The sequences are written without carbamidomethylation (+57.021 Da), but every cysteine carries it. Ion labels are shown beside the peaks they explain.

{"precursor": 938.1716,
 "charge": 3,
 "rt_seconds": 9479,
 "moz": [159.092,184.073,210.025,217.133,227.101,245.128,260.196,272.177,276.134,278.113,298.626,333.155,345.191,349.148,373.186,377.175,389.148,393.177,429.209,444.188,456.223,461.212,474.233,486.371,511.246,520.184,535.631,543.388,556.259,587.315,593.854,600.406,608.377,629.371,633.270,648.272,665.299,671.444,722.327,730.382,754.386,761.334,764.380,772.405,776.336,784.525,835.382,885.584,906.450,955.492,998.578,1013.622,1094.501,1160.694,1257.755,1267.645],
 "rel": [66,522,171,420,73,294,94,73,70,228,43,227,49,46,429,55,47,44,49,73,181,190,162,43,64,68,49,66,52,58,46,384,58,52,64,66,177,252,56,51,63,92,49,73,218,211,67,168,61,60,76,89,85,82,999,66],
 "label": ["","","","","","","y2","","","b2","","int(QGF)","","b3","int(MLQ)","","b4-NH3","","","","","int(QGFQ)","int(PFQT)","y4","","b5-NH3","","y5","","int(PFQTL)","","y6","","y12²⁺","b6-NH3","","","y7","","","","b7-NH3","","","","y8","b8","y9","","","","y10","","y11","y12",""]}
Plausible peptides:
  YNAGMLQGFQFNALPFQTLAGGLLLK (high, 90%)
Explained intensity: 54% | Bond coverage: 13 of 25 | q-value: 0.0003 | Protein's organism: Salmo salar | Order not fixed by the main ion series: Y1-N2, G4-G8, F9-L14, L25-K26

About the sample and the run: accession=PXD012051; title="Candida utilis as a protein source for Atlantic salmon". This sample is of Salmo salar origin. The sample: material: blood plasma. Proteins were proteolysed with trypsin. Analysis was carried out on Q Exactive.